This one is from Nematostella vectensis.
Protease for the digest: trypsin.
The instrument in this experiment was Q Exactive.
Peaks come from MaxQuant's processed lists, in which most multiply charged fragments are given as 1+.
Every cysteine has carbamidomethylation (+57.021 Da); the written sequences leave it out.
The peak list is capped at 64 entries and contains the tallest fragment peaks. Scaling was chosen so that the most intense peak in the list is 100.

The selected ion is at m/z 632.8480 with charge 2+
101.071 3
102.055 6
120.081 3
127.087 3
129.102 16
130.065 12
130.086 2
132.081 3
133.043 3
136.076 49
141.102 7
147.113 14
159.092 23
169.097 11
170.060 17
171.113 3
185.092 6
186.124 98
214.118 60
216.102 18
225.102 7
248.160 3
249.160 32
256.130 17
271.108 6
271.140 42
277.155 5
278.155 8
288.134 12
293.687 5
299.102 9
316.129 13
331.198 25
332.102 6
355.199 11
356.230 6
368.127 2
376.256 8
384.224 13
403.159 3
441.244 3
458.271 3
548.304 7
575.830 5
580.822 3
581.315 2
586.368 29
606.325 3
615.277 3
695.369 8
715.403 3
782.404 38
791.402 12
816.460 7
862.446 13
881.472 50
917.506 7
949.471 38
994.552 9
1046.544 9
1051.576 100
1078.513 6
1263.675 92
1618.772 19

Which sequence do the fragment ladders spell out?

The precursor has m/z 632.8480 and charge 2+, which gives a neutral mass of 1263.681 Da.

y ladder, starting at 19.018 for water plus a proton, read from the C-terminus:
y1 147.113: +128.095 = K
y2 248.160: +101.047 = T
y3 376.256: +128.096 = K
y5 548.304: +172.048 = maybe D + G; order not shown
y6 695.369: +147.065 = F
y7 782.404: +87.035 = S
y8 881.472: +99.068 = V
y9 994.552: +113.080 = L/I
y10 1051.576: +57.024 = G
What is left from the last y ion to MH+: 213.11 = maybe G + R, or N + V; order not shown

b-ion series, N-terminus onward, starting at 1.007 (a proton):
b2 214.118: +213.111 = maybe G + R, or N + V; order not shown
b3 271.140: +57.022 = G
b4 384.224: +113.084 = L/I

Combined: <213.111>GLVSF<172.048>KTK. These steps give only the mass of each gap. Mass does not tell L from I, so L stands for either.

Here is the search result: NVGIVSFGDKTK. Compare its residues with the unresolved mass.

213.111: NV, 213.111 by calculation
172.048: GD, 172.048 by calculation
Peptide mass: 1263.682 Da (calculated).

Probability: 0.99
Matched peaks: 120.08 [Imm-F], 129.10 [y1-H2O], 130.09 [y1-NH3], 147.11 [y1], 171.11 [int. GI], 186.12 [a2], 214.12 [b2], 248.16 [y2], 271.14 [b3], 356.23 [a4], 376.26 [y3], 384.22 [b4], 441.24 [y8 2+], 548.30 [y5], 575.83 [y11 2+], 695.37 [y6], 782.40 [y7], 881.47 [y8], 994.55 [y9], 1051.58 [y10]